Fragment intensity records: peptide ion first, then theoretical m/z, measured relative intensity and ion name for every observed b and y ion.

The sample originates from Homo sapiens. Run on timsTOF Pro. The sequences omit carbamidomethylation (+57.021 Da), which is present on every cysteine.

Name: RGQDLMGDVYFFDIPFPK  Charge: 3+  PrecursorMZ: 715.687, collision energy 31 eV
244.166: 0.931 "y(2)"
457.215: 0.552 "b(4)"
488.287: 0.874 "y(4)"
716.398: 1.000 "y(6)"
863.466: 0.276 "y(7)"
873.388: 0.712 "b(8)"
972.457: 0.230 "b(9)"
1010.535: 0.299 "y(8)"
1173.598: 0.471 "y(9)"

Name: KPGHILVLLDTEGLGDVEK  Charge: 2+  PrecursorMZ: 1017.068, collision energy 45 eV
490.251: 0.345 "y(4)"
533.319: 0.387 "b(5)"
646.404: 0.739 "b(6)"
660.356: 1.000 "y(6)"
717.378: 0.711 "y(7)"
745.472: 0.704 "b(7)"
846.420: 0.549 "y(8)"
858.556: 0.352 "b(8)"
947.468: 0.859 "y(9)"
971.640: 0.465 "b(9)"
1086.667: 0.465 "b(10)"
1288.663: 0.648 "y(12)"
1387.731: 0.937 "y(13)"

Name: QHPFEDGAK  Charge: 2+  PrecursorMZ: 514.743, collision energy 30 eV
390.198: 0.881 "y(4)"
519.241: 0.726 "y(5)"
666.309: 0.578 "y(6)"
763.362: 1.000 "y(7)"
882.374: 0.459 "b(8)"
900.421: 0.422 "y(8)"

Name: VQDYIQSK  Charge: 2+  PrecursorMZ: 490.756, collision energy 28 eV
362.203: 1.000 "y(3)"
475.287: 0.538 "y(4)"
638.351: 0.696 "y(5)"
753.378: 0.497 "y(6)"
881.436: 0.444 "y(7)"